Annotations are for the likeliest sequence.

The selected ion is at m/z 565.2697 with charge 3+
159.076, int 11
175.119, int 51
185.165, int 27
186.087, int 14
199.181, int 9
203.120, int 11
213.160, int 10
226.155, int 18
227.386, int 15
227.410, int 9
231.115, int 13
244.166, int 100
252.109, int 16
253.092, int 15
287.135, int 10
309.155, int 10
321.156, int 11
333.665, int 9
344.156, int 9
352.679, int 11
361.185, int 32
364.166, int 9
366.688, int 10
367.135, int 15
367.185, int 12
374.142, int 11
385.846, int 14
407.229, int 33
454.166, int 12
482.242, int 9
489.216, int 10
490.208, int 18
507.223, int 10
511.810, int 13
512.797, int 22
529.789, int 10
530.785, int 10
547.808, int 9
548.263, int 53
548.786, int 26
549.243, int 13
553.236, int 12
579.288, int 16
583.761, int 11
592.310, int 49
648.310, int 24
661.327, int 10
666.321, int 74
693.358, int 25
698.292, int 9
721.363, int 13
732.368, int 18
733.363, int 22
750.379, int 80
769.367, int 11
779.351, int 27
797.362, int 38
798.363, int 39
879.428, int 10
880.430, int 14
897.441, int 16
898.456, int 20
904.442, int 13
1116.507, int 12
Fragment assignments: 244.166 y2 +PK | 407.229 y3 +Y | 592.310 y5 +GQ | 693.358 y6 +T | 750.379 y7 +G | 897.441 y8 +F | 213.160 b2 +IV | 579.288 b5 +NHD | 666.321 b6 +S | 333.665 b6 2+ | 797.362 b7 +M | 226.155 y2-H2O | 732.368 y7-H2O | 366.688 y7-H2O 2+ | 648.310 b6-H2O | 779.351 b7-H2O | 185.165 a2 | 769.367 a7 | 159.076 int(GT) | 186.087 int(GQ) | 252.109 int(NH) | 253.092 int(HD) | 287.135 int(TGQ) | 344.156 int(GTGQ) | 367.135 int(NHD) | 454.166 int(NHDS) | 798.363 b7 M+1
Possible identities:
1) IVNHDSMFGTGQYPK 99%
Formula: C75H112N20O23S
Share of listed intensity explained: 56%
Precursor neutral mass: 1692.787 Da
Cleavage: one end was not made by the enzyme

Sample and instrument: The sample was sourced from Streptococcus pneumoniae D39. Recorded for this sample: strain: D39; material: cell lysate; medium: C+Y medium; time: exponential phase (OD600 0.2); extract: GFP-Trap pull-down. The digesting enzyme was trypsin. Tandem mass spectra were obtained on Orbitrap Exploris 480.